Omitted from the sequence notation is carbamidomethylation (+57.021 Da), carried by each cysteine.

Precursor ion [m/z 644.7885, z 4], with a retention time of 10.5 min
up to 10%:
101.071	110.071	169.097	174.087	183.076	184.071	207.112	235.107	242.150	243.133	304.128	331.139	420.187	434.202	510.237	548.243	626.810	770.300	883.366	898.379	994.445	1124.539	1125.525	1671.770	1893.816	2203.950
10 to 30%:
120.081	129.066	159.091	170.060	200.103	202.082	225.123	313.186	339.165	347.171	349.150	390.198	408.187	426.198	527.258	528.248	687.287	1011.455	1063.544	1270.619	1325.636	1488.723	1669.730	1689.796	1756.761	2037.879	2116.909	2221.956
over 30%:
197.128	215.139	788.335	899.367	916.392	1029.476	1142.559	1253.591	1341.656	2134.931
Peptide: WPASPGSHSNDDFDNWSTFRPR
Estimated confidence: highly likely
Could also be: -
Mods: none | Elemental formula: C114H154N34O36 | Error: -0.6 ppm | Share of listed intensity explained: 20% | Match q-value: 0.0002 | Neutral mass: 2575.125 Da | Residues the ladder does not order: W1-A3, G6-S7, N10-D12, F13-D14, N15-R22
Fragment assignments: 1063.54 y8, 1325.64 y10 +FD, 1669.73 y13 +NDD, 1756.76 y14 +S, 1893.82 y15 +H, 2037.88 y17 +GS, 2134.93 y18 +P, 2221.96 y19 +S, 2116.91 y18-18, 2203.95 y19-18, 110.07 Imm-H, 120.08 Imm-F, 159.09 Imm-W

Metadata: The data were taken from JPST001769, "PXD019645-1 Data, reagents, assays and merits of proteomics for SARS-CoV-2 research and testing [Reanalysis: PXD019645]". Proteins were cut into peptides with trypsin. The spectra were recorded on Orbitrap Fusion Lumos.